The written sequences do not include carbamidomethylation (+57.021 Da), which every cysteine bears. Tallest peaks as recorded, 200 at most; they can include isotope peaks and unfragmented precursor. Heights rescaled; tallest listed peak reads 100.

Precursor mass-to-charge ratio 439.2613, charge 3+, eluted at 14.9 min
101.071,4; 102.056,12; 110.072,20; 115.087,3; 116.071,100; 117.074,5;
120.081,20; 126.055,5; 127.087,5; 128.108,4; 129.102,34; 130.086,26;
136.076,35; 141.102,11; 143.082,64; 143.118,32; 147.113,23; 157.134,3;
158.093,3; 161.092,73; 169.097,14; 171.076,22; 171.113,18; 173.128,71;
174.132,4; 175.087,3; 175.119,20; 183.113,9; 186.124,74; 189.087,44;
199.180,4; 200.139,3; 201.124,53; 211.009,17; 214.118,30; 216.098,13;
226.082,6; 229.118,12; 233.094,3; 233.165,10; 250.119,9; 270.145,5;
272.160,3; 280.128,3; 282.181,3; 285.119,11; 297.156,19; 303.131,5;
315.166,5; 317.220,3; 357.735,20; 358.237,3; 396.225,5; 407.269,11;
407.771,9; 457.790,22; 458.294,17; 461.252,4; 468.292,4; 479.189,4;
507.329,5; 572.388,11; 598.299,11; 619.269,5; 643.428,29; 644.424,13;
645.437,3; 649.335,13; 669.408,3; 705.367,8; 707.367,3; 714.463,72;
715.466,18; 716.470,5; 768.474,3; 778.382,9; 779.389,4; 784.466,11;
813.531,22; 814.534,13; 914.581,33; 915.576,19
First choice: STNVTVAAAR[+28.0313]GIK
Match confidence: fairly high, 85%
Other candidates: another sequence or form [very low, 15%]
PTMs: dimethylation on R10
Monoisotopic mass: 1314.7619 Da
Error: +0.1 ppm
Source protein: DBIRD complex subunit ZNF326 (ZNF326, Q5BKZ1)
Protein's organism: Homo sapiens
Neutral mass: 1314.762 Da
Order not fixed by the main ion series: S1-T2, A9-R10, G11-I12
Ions assigned:
  129.102 y1-H2O
  130.086 y1-NH3
  147.113 y1
  161.092 a2
  171.076 b2-H2O
  189.087 b2
  214.118 int. AAA
  272.160 int. TVA
  285.119 b3-H2O
  297.156 int. TNV-H2O
  303.131 b3
  315.166 int. TNV
  317.220 y3
  357.735 y7++
  358.237 y7++ iso1
  407.269 y8++
  407.771 y8++ iso1
  457.790 y9++
  458.294 y9++ iso1
  507.329 y10++
  572.388 y5
  643.428 y6
  714.463 y7
  715.466 y7 iso1
  716.470 y7 iso2
  813.531 y8
  814.534 y8 iso1
  914.581 y9

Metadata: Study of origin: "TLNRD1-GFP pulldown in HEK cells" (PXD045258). This sample is of Homo sapiens origin. Sample details: strain: HEK293T; material: cell lysate; genotype: transient expression of GFP; treatment: GFP bait (control); medium: DMEM with 10% fetal bovine serum; extract: GFP-Trap pulldown. Protease for the digest: trypsin. Which instrument and fragmentation? Orbitrap Fusion Lumos and HCD.